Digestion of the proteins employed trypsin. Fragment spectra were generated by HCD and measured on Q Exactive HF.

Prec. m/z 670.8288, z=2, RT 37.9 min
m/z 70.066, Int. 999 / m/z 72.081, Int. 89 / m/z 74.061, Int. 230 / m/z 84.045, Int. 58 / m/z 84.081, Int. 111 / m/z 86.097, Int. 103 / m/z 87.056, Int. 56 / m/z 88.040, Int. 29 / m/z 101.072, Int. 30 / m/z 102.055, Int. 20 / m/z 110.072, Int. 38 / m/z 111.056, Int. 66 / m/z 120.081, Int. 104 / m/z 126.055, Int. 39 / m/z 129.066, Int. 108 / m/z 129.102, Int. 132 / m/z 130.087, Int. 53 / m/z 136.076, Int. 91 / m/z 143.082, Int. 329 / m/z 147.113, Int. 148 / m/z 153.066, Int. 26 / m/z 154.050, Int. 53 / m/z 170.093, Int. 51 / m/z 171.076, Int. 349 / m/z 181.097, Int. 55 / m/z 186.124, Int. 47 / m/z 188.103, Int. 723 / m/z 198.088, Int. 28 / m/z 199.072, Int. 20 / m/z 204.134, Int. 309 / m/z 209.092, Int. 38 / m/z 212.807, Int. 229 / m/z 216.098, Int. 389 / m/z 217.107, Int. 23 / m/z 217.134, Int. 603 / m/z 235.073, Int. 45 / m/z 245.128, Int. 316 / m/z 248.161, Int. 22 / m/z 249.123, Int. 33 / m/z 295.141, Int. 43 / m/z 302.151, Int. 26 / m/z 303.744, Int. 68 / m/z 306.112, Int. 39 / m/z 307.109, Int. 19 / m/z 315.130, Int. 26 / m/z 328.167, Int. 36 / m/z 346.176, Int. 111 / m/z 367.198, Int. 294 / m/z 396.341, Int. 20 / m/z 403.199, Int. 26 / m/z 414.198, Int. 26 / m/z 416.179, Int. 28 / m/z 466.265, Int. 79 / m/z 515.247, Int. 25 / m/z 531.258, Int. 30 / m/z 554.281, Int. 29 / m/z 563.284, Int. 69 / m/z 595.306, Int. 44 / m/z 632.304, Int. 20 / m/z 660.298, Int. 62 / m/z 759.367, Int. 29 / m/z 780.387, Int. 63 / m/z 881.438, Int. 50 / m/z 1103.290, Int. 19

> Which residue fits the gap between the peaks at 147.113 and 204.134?
The peaks are 57.021 apart, matching glycine (G) with residue mass 57.021.

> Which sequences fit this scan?
NTPFTGQEVYGK [high, 99%]

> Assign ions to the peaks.
147.113,y1
204.134,y2
367.198,y3
466.265,y4
595.306,y5
780.387,y7
881.438,y8
563.284,y10++
216.098,b2
129.102,y1-H2O
130.087,y1-NH3
186.124,y2-H2O
554.281,y10-H2O++
198.088,b2-H2O
199.072,b2-NH3
295.141,b3-H2O
87.056,a1
188.103,a2
217.134,internal-PF-CO
245.128,internal-PF
249.123,internal-FT
315.130,internal-GQE
328.167,internal-TPF-H2O
346.176,internal-TPF
403.199,internal-PFTG
414.198,internal-GQEV
416.179,internal-TGQE
531.258,internal-PFTGQ
660.298,internal-PFTGQE
70.066,immonium P
72.081,immonium V
74.061,immonium T
84.045,immonium E-H2O
84.081,immonium K-NH3
101.072,immonium Q
102.055,immonium E
120.081,immonium F
136.076,immonium Y

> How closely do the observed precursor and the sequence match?
The m/z calculates to 670.8277, so the error is +1.7 ppm.

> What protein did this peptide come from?
Dihydroorotase (pyrC, A0A3F3H9V9), residues 394 to 405.